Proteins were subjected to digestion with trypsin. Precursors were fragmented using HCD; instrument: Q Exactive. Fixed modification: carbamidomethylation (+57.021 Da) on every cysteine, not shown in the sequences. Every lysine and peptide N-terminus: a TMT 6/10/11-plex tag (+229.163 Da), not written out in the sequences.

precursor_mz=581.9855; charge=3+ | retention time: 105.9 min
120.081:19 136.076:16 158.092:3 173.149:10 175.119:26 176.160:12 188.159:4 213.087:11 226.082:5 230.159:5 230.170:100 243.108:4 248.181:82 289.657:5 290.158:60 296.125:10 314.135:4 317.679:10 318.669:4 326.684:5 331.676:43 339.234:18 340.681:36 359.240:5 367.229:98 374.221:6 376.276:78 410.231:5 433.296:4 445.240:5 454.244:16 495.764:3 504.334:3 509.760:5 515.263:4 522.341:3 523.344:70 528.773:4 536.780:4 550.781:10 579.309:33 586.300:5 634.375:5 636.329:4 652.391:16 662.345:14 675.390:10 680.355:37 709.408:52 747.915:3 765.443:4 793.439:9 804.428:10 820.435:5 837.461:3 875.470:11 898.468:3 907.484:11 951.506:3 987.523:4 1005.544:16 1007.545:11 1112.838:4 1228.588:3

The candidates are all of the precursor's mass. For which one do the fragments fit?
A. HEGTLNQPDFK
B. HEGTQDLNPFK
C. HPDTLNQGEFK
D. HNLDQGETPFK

Choice C, HPDTLNQGEFK.

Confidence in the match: 0.99
Identified fragments: F immonium 120.081, PD internal 213.087, intact tag 230.170, NQ internal 243.108, b3(2+) 290.158, PDT-H2O internal 296.125, PDT internal 314.135, b4-H2O(2+) 331.676, a1 339.234, b4(2+) 340.681, b1 367.229, y1 376.276, y5-H2O(2+) 410.231, b6-H2O(2+) 445.240, b6(2+) 454.244, b7-NH3(2+) 509.760, y2 523.344, b3 579.309, y3-H2O 634.375, y3 652.391, b4-H2O 662.345, b4 680.355, y4 709.408, a5 765.443, b5 793.439, y5-NH3 820.435, y5 837.461, b6 907.484, y6 951.506